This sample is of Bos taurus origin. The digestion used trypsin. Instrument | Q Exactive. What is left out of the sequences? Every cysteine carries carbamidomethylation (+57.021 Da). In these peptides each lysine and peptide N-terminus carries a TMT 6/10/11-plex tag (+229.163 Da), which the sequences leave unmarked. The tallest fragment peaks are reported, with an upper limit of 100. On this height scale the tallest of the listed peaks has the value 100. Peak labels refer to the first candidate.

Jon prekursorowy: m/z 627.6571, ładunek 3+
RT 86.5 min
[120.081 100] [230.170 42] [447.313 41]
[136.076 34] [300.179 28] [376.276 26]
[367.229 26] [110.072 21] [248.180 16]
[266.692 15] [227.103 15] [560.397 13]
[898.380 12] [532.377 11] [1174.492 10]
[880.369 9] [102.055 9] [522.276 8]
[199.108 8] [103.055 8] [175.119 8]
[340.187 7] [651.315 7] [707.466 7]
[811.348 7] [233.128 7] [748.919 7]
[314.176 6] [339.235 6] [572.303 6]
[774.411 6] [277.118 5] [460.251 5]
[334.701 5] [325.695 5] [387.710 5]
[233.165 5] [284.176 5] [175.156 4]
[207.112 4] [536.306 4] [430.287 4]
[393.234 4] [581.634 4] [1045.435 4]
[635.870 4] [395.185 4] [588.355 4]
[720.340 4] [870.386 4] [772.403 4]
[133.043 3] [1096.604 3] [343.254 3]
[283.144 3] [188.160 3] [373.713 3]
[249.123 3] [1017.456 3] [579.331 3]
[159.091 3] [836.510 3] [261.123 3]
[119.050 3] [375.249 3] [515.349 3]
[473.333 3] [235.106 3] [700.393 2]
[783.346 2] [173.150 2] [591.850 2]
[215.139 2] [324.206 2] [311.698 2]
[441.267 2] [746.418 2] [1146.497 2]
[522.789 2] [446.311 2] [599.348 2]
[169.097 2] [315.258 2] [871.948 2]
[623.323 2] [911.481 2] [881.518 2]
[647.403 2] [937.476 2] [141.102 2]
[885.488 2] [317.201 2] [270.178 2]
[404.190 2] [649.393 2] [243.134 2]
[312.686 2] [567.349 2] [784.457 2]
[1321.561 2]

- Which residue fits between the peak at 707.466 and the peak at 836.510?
  The distance between the peaks is 129.044, which fits the residue mass of glutamate (E), 129.043.

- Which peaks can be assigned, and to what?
  120.081: immonium F | 230.170: tag ion | 447.313: y2 | 136.076: immonium Y | 376.276: y1 | 560.397: y3 | 898.380: b5 | 1174.492: b7 | 880.369: b5-H2O | 102.055: immonium E | 522.276: b2 | 651.315: b3 | 707.466: y4 | 811.348: b4 | 277.118: internal FE | 207.112: internal SF-CO | 430.287: y2-NH3 | 393.234: b1 | 870.386: a5 | 133.043: immonium C(cam) | 249.123: internal FE-CO | 836.510: y5 | 235.106: internal SF | 1146.497: a7 | 623.323: a3 | 1321.561: b8

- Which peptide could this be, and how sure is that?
  YEECSFEFIAK - 99%